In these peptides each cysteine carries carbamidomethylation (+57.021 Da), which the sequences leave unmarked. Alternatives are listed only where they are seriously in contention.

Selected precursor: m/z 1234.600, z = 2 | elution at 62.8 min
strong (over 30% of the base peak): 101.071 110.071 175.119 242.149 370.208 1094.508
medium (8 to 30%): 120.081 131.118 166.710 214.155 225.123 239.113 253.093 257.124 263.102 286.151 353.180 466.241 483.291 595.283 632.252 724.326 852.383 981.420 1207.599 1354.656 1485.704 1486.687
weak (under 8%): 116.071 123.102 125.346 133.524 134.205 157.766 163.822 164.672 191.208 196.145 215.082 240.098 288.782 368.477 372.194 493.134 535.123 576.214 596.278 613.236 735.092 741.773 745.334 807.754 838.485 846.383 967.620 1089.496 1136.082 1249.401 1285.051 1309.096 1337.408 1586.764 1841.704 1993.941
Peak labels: y(1) = 175.119; y(3) = 466.241; y(4) = 595.283; y(5) = 724.326; y(6) = 852.383; y(7) = 981.420; y(8) = 1094.508; y(9) = 1207.599; y(10) = 1354.656; y(11) = 1485.704; y(12) = 1586.764; b(2) = 242.149; b(3) = 370.208; b(4) = 483.291; y(2)-NH3 = 286.151; b(2)-NH3 = 225.123; b(3)-NH3 = 353.180; a(2) = 214.155; int HT = 239.113; int N[Deamidated]H = 253.093; int QQ = 257.124; int FN[Deamidated] = 263.102; Imm-Q = 101.071; Imm-H = 110.071; Imm-F = 120.081
Putative IDs:
* LQQLFN[Deamidated]HTMFILEQEEYQR: probable, 95%
* LQQLFNHTMFILEQEEYQR as its M+1 isotope: outside chance, 5%
Calculated mass: 2467.1842 Da
Observed mass: 2467.185 Da
Stretches of unproven order: L1-Q2, F5-H7, Y17-Q18

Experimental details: Sample organism: Homo sapiens. Sample details: clinical group: histologically normal; time: adult; material: platelets; extract: basic reversed-phase peptide fractionation; method: basic reversed-phase fractionation, LTQ Orbitrap Velos; fraction: 01. Protease used: trypsin. Fragmentation type: HCD.